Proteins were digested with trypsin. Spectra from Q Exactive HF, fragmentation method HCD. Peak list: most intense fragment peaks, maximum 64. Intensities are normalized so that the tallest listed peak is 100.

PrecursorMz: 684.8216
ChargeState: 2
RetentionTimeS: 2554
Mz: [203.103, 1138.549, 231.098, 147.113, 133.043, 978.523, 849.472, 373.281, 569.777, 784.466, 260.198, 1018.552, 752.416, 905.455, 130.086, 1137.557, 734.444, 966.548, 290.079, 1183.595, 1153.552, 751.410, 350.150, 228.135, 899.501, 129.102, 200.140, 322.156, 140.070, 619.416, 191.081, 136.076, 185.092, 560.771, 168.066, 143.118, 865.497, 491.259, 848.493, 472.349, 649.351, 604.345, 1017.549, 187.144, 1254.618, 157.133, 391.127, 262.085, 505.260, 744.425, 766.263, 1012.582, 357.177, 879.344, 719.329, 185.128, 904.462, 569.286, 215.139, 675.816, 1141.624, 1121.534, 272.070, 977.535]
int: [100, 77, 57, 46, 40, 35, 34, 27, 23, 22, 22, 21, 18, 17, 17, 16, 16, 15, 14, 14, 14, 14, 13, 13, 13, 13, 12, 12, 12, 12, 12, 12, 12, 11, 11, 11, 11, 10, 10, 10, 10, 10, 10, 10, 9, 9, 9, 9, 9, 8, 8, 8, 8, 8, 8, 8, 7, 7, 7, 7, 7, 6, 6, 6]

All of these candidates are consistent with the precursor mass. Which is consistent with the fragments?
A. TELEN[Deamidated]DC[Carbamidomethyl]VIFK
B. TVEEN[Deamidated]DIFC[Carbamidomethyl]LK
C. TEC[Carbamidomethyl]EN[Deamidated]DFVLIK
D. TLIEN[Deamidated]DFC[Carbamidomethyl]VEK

Answer: C

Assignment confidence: 0.99
Peak identities: 129.102 y1-H2O; 130.086 y1-NH3; 133.043 imm C(cam); 147.113 y1; 203.103 a2; 231.098 b2; 260.198 y2; 262.085 int EC[Carbamidomethyl]-CO; 272.070 int EC[Carbamidomethyl]-H2O; 290.079 int EC[Carbamidomethyl]; 373.281 y3; 391.127 b3; 472.349 y4; 560.771 y9-H2O++; 569.777 y9++; 619.416 y5; 675.816 prec-H2O++; 734.444 y6; 849.472 y7; 978.523 y8; 1121.534 y9-NH3; 1138.549 y9